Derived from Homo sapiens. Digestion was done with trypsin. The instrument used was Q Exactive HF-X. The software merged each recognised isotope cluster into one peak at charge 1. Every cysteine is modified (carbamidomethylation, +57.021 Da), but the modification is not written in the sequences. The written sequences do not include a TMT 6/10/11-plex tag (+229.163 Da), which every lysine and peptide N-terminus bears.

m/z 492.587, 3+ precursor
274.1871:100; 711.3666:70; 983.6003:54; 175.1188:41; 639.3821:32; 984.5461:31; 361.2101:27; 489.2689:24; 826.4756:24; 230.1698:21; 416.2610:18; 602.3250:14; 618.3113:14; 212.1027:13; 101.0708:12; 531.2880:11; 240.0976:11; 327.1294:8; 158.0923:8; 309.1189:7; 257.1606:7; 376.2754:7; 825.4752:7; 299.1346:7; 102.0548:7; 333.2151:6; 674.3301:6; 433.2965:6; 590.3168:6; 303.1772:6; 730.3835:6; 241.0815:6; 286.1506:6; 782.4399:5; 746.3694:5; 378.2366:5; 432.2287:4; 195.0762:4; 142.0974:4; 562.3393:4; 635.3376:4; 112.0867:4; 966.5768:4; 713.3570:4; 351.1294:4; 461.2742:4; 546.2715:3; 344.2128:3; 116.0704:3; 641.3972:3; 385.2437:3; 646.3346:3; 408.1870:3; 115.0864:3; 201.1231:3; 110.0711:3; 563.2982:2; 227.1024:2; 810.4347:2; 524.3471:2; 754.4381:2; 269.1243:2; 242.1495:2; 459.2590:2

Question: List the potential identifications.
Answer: {"MQEQQADLQR": "99%"}

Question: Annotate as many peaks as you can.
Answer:
175.1188  y1
303.1772  y2
416.2610  y3
531.2880  y4
602.3250  y5
730.3835  y6
361.2101  b1
489.2689  b2
618.3113  b3
746.3694  b4
158.0923  y1-NH3
286.1506  y2-NH3
713.3570  y6-NH3
333.2151  a1
461.2742  a2
590.3168  a3
101.0708  immonium Q
102.0548  immonium E
112.0867  immonium R-NH3
230.1698  whole tag

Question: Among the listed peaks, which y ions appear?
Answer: y1, y2, y3, y4, y5 and y6.

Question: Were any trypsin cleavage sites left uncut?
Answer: No.